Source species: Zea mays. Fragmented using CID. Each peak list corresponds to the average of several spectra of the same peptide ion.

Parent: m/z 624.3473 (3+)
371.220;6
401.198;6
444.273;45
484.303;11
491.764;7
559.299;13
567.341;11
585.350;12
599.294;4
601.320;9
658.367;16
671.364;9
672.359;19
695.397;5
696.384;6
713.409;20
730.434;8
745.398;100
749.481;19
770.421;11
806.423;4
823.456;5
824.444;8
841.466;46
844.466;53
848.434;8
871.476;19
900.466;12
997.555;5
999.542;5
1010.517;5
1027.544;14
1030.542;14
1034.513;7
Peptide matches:
1. KELLTQQWVSVDPSIK (confident)
Bond coverage: 10 of 15
Ions assigned: 745.398 y7; 844.466 y8; 841.466 b7; 444.273 y4; 713.409 b6; 658.367 y6; 1027.544 b8; 1030.542 y9; 559.299 y5; 585.350 b5; 567.341 b5-H2O; 484.303 b4; 824.444 b7-NH3; 401.198 int(VSVD); 371.220 b3; 696.384 b6-NH3; 823.456 b7-H2O; 1010.517 b8-NH3; 999.542 a8; 695.397 b6-H2O